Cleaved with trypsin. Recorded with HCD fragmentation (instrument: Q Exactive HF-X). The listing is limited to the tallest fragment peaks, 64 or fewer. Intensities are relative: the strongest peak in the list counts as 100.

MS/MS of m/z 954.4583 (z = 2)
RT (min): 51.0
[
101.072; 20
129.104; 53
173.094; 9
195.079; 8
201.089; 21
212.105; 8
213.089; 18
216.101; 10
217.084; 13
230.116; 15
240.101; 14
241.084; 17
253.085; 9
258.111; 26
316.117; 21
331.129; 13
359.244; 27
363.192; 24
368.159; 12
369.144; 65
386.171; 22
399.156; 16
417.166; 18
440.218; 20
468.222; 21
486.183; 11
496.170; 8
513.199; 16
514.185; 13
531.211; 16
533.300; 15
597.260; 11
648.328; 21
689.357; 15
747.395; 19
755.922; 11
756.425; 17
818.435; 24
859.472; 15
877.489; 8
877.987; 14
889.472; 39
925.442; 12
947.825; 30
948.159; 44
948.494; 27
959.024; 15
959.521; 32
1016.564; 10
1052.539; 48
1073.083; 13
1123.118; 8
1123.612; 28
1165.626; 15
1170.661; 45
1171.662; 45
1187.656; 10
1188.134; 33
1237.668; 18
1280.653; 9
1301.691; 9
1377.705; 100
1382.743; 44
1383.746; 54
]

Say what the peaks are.
363.192: y3, 533.300: y5, 648.328: y6, 747.395: y7, 818.435: y8, 889.472: y9, 1052.539: y10, 1165.626: y11, 1280.653: y12, 1377.705: y13, 689.357: y13 2+, 201.089: b2, 316.117: b3, 417.166: b4, 531.211: b5, 129.104: y1-H2O, 399.156: b4-H2O, 513.199: b5-H2O, 514.185: b5-NH3, 173.094: a2, 331.129: DTN internal, 440.218: NPDL internal

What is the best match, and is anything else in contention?
1. AEDTNPDLYAAVDAVSEK (99%)
Apparently also in the isolation window: QEQVETNIYGSVKPDPTLSQAVDIAR, 3+, precursor 953.50. Ions: 258.111: b2, 359.244: y3, 386.171: b3, 859.472: y8, 1170.661: y11, 1382.743: y13